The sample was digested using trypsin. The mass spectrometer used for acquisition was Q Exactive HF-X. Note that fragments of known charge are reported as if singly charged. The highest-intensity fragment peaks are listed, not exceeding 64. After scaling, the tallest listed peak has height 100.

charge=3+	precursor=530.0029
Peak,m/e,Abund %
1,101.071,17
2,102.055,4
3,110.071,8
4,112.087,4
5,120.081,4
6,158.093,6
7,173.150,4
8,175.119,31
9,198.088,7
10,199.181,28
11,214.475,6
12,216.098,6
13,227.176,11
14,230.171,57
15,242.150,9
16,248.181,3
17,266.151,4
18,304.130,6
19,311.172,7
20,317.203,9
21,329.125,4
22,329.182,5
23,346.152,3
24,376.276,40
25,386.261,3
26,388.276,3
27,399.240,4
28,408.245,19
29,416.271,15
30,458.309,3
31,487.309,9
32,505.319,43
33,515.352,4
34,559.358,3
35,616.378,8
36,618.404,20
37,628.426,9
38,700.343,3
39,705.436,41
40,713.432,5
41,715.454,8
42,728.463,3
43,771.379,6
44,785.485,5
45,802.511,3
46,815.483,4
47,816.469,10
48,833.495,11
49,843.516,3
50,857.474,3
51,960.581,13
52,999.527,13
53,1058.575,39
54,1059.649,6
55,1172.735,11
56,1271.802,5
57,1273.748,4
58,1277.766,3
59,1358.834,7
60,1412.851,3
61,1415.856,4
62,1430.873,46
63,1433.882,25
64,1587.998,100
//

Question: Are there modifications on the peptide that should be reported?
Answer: Yes, the peptide carries a TMT 6/10/11-plex tag on the N-terminus and a TMT 6/10/11-plex tag on K10.

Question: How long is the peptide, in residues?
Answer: It contains 11 residues.

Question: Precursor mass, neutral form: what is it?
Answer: Mass (neutral) 1586.987 Da, computed as (m/z − 1.00728) × 3.

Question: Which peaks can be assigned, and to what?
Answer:
precursor	1587.998
tag ion	230.171
y1	175.119
b2	416.271
y7	960.581
y9	1172.735
b4	628.426
b1	317.203
b5	715.454
y1-NH3	158.093
y8	1059.649
y5-NH3	785.485
y10	1271.802
y2-NH3	515.352
imm R-NH3	112.087
y4-NH3	728.463
y5	802.511
b7	843.516
a2	388.276

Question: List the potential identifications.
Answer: [TMT6plex]-SVLVSAGNVK[TMT6plex]R
How sure: firm, 99%